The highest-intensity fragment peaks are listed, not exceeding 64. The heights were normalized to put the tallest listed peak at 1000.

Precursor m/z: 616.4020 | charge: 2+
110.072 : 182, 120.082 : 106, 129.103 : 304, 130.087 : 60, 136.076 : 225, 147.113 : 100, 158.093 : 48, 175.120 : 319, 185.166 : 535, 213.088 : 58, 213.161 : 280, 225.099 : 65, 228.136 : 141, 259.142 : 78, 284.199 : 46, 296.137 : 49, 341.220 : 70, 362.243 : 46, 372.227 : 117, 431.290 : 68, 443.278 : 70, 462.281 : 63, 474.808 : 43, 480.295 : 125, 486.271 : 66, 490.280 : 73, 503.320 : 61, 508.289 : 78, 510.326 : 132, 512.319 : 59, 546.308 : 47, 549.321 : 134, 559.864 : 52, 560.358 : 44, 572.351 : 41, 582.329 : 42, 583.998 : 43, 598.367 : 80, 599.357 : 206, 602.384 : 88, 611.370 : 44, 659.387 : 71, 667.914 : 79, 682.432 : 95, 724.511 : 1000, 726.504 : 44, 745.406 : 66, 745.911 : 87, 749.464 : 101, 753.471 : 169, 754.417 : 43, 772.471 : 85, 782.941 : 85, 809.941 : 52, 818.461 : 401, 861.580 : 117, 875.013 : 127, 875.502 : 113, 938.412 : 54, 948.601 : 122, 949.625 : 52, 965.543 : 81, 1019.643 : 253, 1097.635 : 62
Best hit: LVASHPLLLLR (99%)
Modified residues: none
Calculated monoisotopic mass: 1230.7812 Da
Share of listed intensity explained: 46%
Backbone bonds with an ion: 6 of 10
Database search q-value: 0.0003
Neutral mass: 1230.789 Da
Interpreted peaks:
imm(H): 110.072
y1-17: 158.093
y1: 175.120
a2: 185.166
b2: 213.161
internal SH: 225.099
b3: 284.199
internal ASH: 296.137
y7^2: 431.290
y8^2: 474.808
a5: 480.295
b5-18: 490.280
b5: 508.289
y9^2: 510.326
y10^2: 559.864
y6: 724.511
y7: 861.580
y8: 948.601
y9: 1019.643

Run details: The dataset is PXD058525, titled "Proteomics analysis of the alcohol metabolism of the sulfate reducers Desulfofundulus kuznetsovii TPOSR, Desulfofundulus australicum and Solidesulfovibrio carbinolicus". Recorded for this sample: material: cells; genotype: wild type; treatment: electron donor: ethanol; dose: 20 mM; medium: sulfate basal medium with cobalt and vitamin B12; time: mid-exponential phase. The protease here was trypsin. Mass spectrometer Orbitrap Exploris 480, fragmentation HCD.